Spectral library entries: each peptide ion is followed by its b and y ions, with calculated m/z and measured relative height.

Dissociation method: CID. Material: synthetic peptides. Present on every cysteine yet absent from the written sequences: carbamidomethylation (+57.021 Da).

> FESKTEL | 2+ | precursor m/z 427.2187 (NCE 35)
577.319 (100) y5,
277.118 (45) b2,
722.336 (12) b6,
706.362 (9) y6,
361.671 (5) b6++,
362.192 (4) y3,
132.102 (3) y1,
490.287 (3) y4,
364.150 (2) b3,
593.293 (1) b5

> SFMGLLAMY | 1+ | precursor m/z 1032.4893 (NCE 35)
851.415 (100) b8,
720.375 (69) b7,
649.338 (20) b6,
798.389 (8) y7,
536.254 (6) b5,
667.348 (4) y6,
497.243 (2) y4,
610.327 (1) y5

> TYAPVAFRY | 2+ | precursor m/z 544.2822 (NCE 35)
752.409 (100) y6,
412.227 (52) y7++,
823.446 (52) y7,
265.118 (49) b2,
336.155 (45) b3,
376.708 (28) y6++,
453.745 (11) b8++,
556.288 (10) y4,
485.251 (8) y3,
338.182 (5) y2,
603.314 (5) b6,
655.356 (4) y5,
532.277 (3) b5,
906.483 (3) b8,
750.382 (2) b7,
182.081 (1) y1

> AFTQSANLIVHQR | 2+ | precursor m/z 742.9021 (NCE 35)
539.305 (100) y4,
440.236 (49) y3,
707.383 (45) y12++,
633.849 (43) y11++,
720.331 (43) b7,
1037.585 (38) y9,
1310.685 (34) b12,
950.553 (30) y8,
879.516 (28) y7,
833.415 (23) b8,
652.389 (21) y5,
583.325 (19) y10++,
765.473 (15) y6,
1182.627 (15) b11,
606.288 (13) b6,
946.499 (13) b9,
1165.644 (13) y10,
1266.691 (11) y11,
1045.568 (9) b10,
303.178 (6) y2,
219.113 (4) b2,
320.160 (4) b3,
519.296 (4) y9++,
535.251 (4) b5,
383.240 (2) y6++

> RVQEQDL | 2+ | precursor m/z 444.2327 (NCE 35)
756.363 (100) b6,
641.337 (85) b5,
247.129 (54) y2,
378.685 (54) b6++,
384.235 (54) b3,
504.230 (34) y4,
513.278 (32) b4,
375.187 (25) y3,
256.177 (10) b2,
321.172 (10) b5++,
132.102 (8) y1,
632.289 (7) y5,
257.143 (1) b4++,
731.357 (1) y6

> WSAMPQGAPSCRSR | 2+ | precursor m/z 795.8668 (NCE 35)
558.272 (100) y10++,
623.793 (42) y11++,
702.827 (42) y13++,
1115.537 (33) y10,
659.311 (29) y12++,
345.156 (27) b3,
762.368 (27) y6,
1416.615 (17) b13,
1329.583 (15) b12,
262.151 (12) y2,
890.426 (12) y8,
476.196 (10) b4,
665.315 (10) y5,
578.283 (8) y4,
758.329 (8) b7,
829.366 (8) b8,
445.717 (6) y8++,
509.746 (6) y9++,
701.308 (6) b6,
708.811 (6) b13++,
833.405 (6) y7,
274.119 (4) b2,
418.252 (4) y3,
573.249 (4) b5,
1018.485 (4) y9,
1246.578 (4) y11,
926.419 (2) b9,
1013.451 (2) b10

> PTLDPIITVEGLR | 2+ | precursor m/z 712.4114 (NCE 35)
997.604 (100) y9,
427.219 (44) b4,
1112.631 (22) y10,
674.383 (19) y6,
1225.715 (15) y11,
787.467 (11) y7,
750.440 (7) b7,
499.306 (6) y9++,
573.336 (5) y5,
474.267 (4) y4,
637.356 (4) b6,
900.551 (4) y8,
345.224 (3) y3,
1326.763 (3) y12,
312.192 (2) b3,
524.271 (2) b5,
613.361 (2) y11++,
851.487 (2) b8,
1079.598 (2) b10,
556.819 (1) y10++,
663.885 (1) y12++,
950.556 (1) b9

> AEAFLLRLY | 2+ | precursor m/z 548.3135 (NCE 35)
564.350 (100) y4,
801.462 (83) b7,
451.266 (80) y3,
677.434 (66) y5,
895.540 (55) y7,
295.165 (52) y2,
914.546 (47) b8,
532.277 (44) b5,
645.361 (44) b6,
824.503 (38) y6,
201.087 (25) b2,
272.124 (25) b3,
457.777 (22) b8++,
419.193 (21) b4,
182.081 (19) y1,
401.235 (15) b7++,
448.274 (12) y7++,
412.755 (2) y6++,
512.795 (2) y8++,
339.221 (1) y5++

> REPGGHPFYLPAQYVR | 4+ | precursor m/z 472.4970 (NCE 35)
577.791 (100) b10++,
437.251 (34) y3,
464.247 (33) y11+++,
661.836 (28) b12++,
367.203 (26) y6++,
417.880 (26) b11+++,
521.249 (24) b9++,
565.309 (23) y4,
441.560 (21) b12+++,
578.811 (21) y9++,
484.246 (10) b13+++,
725.865 (10) b13++,
274.187 (9) y2,
571.623 (8) b15+++,
385.530 (7) b10+++,
440.225 (7) b4,
733.399 (7) y6,
634.306 (5) b6,
636.346 (5) y5,
283.158 (4) y4++,
439.717 (4) b8++,
538.600 (4) b14+++,
175.119 (3) y1,
502.261 (3) y13+++,
534.612 (3) y14+++,
219.129 (2) y3++,
244.458 (2) b7+++,
423.745 (2) y7++,
497.247 (2) b5,
286.151 (1) b2,
318.677 (1) y5++,
366.183 (1) b7++,
383.204 (1) b3,
505.277 (1) y8++,
626.317 (1) b11++,
731.358 (1) b7,
846.483 (1) y7

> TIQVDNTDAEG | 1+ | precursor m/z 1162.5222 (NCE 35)
1087.490 (100) b10,
958.448 (32) b9,
948.391 (25) y9,
887.411 (17) b8,
671.336 (7) b6,
721.263 (7) y7,
772.384 (7) b7,
820.332 (6) y8,
606.237 (4) y6,
557.293 (3) b5,
343.198 (2) b3,
442.266 (2) b4